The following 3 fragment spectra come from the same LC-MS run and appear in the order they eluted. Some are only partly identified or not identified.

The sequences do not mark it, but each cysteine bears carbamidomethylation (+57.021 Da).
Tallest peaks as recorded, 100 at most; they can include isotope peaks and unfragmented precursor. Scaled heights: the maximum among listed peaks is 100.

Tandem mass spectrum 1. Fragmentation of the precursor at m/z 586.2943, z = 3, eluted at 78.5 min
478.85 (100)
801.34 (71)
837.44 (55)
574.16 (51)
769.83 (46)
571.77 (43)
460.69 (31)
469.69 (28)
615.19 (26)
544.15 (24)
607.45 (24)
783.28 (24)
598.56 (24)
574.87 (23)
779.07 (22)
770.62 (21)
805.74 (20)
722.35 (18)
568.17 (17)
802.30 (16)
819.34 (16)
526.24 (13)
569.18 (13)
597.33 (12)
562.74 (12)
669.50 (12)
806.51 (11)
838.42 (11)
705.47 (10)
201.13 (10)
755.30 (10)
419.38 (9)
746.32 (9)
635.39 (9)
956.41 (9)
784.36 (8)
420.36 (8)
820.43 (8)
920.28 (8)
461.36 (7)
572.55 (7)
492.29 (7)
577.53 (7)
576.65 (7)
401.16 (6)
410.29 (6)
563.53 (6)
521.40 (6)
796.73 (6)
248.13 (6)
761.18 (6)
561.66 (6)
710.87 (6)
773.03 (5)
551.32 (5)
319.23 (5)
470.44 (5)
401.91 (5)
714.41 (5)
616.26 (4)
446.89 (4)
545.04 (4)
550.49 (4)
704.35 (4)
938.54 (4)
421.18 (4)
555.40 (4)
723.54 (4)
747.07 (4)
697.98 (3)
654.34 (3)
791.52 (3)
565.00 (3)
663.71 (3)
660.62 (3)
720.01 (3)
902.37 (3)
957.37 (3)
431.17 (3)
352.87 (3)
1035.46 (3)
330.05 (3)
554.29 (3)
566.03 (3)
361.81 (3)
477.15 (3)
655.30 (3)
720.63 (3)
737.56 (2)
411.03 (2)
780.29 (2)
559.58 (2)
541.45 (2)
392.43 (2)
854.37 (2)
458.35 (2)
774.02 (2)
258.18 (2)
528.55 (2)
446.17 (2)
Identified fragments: 956.41 = y9; 478.85 = y9^2+; 571.77 = y10^2+; 607.45 = y11^2+; 779.07 = y14^2+; 201.13 = b2; 330.05 = b3; 431.17 = b4; 544.15 = b5; 615.19 = b6; 801.34 = b7; 469.69 = y9-18^2+; 705.47 = y13-18^2+; 769.83 = y14-18^2+; 526.24 = b5-18; 597.33 = b6-18; 783.28 = b7-18; 545.04 = b5 M+1; 616.26 = b6 M+1; 784.36 = b7-18 M+1; 802.30 = b7 M+1; 957.37 = y9 M+1
Best match: AEETIAWLDSNTTATK(+6)
Estimated probability: 80%
Next best: none close

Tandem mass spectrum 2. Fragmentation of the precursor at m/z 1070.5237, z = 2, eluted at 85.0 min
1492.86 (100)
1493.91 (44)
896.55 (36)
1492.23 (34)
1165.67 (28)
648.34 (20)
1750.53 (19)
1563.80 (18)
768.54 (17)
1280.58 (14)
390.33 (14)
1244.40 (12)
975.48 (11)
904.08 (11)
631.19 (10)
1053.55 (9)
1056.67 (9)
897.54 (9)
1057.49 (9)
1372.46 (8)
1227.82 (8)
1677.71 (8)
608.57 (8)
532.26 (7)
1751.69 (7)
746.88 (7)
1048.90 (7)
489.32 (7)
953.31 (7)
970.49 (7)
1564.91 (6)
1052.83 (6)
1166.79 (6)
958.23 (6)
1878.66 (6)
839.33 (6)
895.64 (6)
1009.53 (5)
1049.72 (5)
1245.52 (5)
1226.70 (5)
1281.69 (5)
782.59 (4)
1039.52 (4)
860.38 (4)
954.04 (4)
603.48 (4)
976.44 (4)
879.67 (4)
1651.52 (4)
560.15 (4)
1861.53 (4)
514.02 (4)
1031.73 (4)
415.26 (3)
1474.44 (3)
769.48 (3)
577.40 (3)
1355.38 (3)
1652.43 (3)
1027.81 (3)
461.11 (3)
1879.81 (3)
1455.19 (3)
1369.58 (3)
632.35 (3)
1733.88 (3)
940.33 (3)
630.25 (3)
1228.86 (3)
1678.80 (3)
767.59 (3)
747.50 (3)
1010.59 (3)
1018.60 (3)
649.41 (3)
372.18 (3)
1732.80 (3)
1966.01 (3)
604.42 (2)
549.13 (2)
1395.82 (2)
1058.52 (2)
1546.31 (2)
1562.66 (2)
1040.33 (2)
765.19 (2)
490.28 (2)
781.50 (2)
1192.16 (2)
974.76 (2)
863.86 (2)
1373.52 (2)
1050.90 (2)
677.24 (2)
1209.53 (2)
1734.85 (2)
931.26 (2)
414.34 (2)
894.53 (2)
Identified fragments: 608.57 = y5; 768.54 = y6; 896.55 = y7; 1009.53 = y8; 1165.67 = y10; 1280.58 = y11; 1395.82 = y12; 1492.86 = y13; 746.88 = y13^2+; 1563.80 = y14; 782.59 = y14^2+; 1677.71 = y15; 904.08 = y16^2+; 577.40 = b5; 648.34 = b6; 860.38 = b8; 975.48 = b9; 1244.40 = b12; 1372.46 = b13; 560.15 = b5-17; 630.25 = b6-18; 631.19 = b6-17; 1056.67 = b10-18; 1226.70 = b12-18; 632.35 = b6-17 M+1; 649.41 = b6 M+1; 769.48 = y6 M+1; 897.54 = y7 M+1; 976.44 = b9 M+1; 1010.59 = y8 M+1; 1166.79 = y10 M+1; 1245.52 = b12 M+1; 1281.69 = y11 M+1; 1373.52 = b13 M+1; 1493.91 = y13 M+1; 1564.91 = y14 M+1; 1678.80 = y15 M+1
Best match: YAVENAPDDVGIQCLVQSR(+6)
Estimated probability: 99%
Next best: none close
Molecular formula: C84[13C]6H144N26O32S
Explained intensity: 60%
Protein match: 2-isopropylmalate synthase 2, mitochondrial (LEU9, Q12166)
Position in protein: 115-133
Organism: Saccharomyces cerevisiae

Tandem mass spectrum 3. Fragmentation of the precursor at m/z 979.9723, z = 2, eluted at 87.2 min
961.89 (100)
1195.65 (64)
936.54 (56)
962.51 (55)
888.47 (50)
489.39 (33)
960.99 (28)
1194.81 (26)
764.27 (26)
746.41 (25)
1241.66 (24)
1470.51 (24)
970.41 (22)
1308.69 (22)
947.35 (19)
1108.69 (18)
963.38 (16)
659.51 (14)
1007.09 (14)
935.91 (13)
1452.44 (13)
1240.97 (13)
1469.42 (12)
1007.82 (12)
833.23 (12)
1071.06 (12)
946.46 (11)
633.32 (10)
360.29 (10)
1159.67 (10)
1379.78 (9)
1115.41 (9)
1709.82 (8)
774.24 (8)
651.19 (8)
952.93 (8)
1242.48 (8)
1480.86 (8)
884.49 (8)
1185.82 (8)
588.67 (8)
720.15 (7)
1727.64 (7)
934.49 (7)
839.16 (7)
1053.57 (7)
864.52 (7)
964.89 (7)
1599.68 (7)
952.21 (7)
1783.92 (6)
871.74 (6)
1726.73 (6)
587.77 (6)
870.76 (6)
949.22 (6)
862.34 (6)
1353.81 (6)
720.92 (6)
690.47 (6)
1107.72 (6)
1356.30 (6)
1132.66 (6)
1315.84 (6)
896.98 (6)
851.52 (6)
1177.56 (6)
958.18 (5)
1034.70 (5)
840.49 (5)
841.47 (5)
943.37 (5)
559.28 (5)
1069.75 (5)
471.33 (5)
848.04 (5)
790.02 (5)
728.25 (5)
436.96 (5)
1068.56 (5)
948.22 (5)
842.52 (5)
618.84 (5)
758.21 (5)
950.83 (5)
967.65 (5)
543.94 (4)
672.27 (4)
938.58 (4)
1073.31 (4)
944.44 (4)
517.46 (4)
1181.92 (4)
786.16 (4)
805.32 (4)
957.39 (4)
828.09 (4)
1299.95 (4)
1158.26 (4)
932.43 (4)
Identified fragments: 1108.69 = y10; 1195.65 = y11; 1308.69 = y12; 1379.78 = y13; 690.47 = y13^2+; 1480.86 = y14; 651.19 = b6; 764.27 = b7; 851.52 = b8; 1177.56 = y11-18; 633.32 = b6-18; 746.41 = b7-18; 833.23 = b8-18; 934.49 = b9-18
Best match: GEYETAISTLNDAVEQGR(+6)
Estimated probability: 90%
Next best: none close
Molecular formula: C75[13C]6H129N23O33
Explained intensity: 19%
Protein match: Heat shock protein STI1 (STI1, P15705)
Position in protein: 309-326
Organism: Saccharomyces cerevisiae

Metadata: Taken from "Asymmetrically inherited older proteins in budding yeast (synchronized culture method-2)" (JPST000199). Sample: Saccharomyces cerevisiae. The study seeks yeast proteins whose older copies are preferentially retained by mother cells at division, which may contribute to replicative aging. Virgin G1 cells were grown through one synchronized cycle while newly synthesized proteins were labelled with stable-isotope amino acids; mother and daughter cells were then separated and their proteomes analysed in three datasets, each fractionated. Recorded for this sample: run type: fraction series; material: daughter cells; time: one synchronized cell cycle from virgin G1 cells; fraction: 2. Enzymatic digestion was performed using trypsin. The mass spectrometer was LTQ Orbitrap. Fragments were measured at unit resolution, so match them within 0.5 m/z.